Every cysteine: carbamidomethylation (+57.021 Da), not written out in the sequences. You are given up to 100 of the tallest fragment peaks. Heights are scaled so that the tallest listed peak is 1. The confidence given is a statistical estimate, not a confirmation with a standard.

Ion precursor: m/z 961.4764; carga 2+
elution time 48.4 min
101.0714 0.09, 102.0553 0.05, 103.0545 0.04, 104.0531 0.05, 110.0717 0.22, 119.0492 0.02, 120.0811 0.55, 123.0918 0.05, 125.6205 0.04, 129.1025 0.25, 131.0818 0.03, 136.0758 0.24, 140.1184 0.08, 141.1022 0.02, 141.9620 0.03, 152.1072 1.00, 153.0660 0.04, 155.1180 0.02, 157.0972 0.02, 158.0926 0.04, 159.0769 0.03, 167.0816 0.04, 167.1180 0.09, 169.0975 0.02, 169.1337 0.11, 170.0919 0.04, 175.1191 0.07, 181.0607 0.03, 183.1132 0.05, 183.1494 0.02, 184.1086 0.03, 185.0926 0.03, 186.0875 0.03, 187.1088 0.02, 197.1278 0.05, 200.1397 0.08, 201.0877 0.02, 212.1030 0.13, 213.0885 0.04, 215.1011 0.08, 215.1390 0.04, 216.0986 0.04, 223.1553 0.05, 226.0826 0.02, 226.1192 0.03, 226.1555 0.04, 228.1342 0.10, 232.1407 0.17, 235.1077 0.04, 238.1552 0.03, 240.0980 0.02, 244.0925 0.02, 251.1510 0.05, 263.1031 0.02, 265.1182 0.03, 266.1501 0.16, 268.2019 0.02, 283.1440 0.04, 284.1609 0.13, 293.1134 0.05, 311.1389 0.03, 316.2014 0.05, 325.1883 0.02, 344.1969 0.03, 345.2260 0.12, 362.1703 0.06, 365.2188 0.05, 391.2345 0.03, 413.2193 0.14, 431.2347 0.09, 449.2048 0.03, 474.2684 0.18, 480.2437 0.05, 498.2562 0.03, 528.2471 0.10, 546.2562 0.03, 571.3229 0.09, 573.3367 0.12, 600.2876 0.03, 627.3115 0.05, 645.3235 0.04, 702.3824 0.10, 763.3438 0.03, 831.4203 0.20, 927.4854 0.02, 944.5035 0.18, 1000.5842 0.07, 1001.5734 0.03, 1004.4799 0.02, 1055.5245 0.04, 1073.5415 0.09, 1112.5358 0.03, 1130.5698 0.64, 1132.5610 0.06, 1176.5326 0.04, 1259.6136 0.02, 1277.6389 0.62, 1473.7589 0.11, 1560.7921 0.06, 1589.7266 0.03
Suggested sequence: VDFSK(cr)FGEIEEVELGR
ID confidence: high
Elemental formula: C87H132N20O29; Monoisotopic mass: 1920.9469 Da; Matched intensity: 47%; Order not fixed by the main ion series: V1-D2
Peaks accounted for:
1130.5698	y10
1277.6389	y11
120.0811	F immonium
831.4203	y7
474.2684	y4
944.5035	y8
232.1407	y2
266.1501	int. SK(cr)-H2O
284.1609	int. SK(cr)
345.2260	y3
573.3367	y5
1473.7589	y12
702.3824	y6
1073.5415	y9
215.1011	b2
175.1191	y1
362.1703	b3
1560.7921	y13
316.2014	int. K(cr)F-CO
102.0553	E immonium
627.3115	b5-H2O
235.1077	int. FS
645.3235	b5
1055.5245	y9-H2O
158.0926	y1-NH3
449.2048	b4
344.1969	int. K(cr)F
546.2562	int. DFSK(cr)
927.4854	y8-NH3
187.1088	a2
1259.6136	y11-H2O
263.1031	int. DF

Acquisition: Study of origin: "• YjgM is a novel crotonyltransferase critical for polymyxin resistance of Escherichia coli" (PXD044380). The sample was sourced from Escherichia coli. The sample: material: whole-cell protein; genotype: wild type; extract: crotonyl-lysine peptide enrichment. Cleavage enzyme: trypsin. MS2 spectra: HCD, acquired on Q Exactive.